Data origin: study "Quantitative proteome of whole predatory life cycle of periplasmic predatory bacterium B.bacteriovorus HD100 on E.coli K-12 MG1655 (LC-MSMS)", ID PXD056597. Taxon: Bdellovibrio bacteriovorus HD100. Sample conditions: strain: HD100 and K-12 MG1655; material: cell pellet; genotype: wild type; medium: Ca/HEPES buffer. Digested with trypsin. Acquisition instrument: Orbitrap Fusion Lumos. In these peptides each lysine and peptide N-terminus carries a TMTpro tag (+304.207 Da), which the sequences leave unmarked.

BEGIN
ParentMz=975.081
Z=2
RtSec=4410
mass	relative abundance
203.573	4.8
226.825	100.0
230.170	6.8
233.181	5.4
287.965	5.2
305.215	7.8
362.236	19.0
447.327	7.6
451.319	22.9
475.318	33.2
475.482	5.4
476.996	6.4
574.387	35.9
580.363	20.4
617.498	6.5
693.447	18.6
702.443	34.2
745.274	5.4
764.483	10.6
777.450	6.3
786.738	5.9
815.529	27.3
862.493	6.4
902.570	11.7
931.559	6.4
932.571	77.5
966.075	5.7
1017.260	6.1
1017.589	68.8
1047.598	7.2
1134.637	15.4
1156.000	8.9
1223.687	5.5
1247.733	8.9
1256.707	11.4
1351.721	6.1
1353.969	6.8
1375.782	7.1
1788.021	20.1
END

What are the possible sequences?
GLVQISDPAAIEK
Conf.: 0.99

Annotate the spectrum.
305.215 tag ion
362.236 b1
447.327 a2
451.319 y1
475.318 b2
574.387 b3
580.363 y2
693.447 y3
702.443 b4
764.483 y4
815.529 b5
902.570 b6
932.571 y6
966.075 p-18^2
1017.589 b7
1047.598 y7
1134.637 y8
1256.707 b10
1375.782 y10

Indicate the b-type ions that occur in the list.
b1, b2, b3, b4, b5, b6, b7 and b10.

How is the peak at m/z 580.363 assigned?
For m/z 580.363, the assignment is y2: the last 2 residues (EK), charge 1+.

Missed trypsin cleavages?
Missed cleavages: none.

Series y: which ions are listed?
y1, y2, y3, y4, y6, y7, y8 and y10.